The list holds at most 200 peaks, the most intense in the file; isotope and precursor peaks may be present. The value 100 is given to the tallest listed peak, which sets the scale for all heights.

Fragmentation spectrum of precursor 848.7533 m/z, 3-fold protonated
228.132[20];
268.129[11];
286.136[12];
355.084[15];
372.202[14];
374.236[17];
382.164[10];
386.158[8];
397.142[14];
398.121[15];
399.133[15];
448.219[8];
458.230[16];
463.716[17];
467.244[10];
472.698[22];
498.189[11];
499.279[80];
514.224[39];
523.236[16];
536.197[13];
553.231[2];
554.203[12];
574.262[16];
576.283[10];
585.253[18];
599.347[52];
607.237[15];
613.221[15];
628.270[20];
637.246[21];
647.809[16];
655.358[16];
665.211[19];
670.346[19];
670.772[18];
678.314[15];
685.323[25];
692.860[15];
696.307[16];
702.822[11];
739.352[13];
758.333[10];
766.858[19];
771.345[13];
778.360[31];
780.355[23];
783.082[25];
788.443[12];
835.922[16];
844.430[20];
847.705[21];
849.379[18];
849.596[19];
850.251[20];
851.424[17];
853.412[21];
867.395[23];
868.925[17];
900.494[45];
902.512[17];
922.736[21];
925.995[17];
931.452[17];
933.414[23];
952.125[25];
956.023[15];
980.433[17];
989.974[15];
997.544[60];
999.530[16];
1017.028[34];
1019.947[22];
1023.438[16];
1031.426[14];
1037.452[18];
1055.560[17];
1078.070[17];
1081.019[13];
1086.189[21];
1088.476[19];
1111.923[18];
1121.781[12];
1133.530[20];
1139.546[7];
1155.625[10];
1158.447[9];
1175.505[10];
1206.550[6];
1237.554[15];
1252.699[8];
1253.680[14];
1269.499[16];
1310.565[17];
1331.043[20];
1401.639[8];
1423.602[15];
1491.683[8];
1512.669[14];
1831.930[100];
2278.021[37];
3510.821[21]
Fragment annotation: 374.236 y4; 599.347 y7; 900.494 y10; 997.544 y11; 499.279 y11(2+); 1155.625 y13; 655.358 y15(2+); 1831.930 y21; 514.224 b6; 867.395 b11; 980.433 b12; 1037.452 b13; 397.142 b5-H2O; 553.231 b7-H2O; 696.307 b9-NH3; 228.132 internal GAV; 268.129 internal GPP(ox)
Putative peptide: GNDGAVGAAGPP(ox)GPTGPTGPPGFPGAVGAK (prob. 0.35)
Neutral mass: 2543.238 Da

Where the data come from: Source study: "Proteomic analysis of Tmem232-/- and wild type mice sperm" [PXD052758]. The sample comes from Mus musculus. Proteins were digested with trypsin. Recorded on timsTOF Pro. Fragment m/z values are singly charged equivalents where a charge could be assigned, and as recorded otherwise.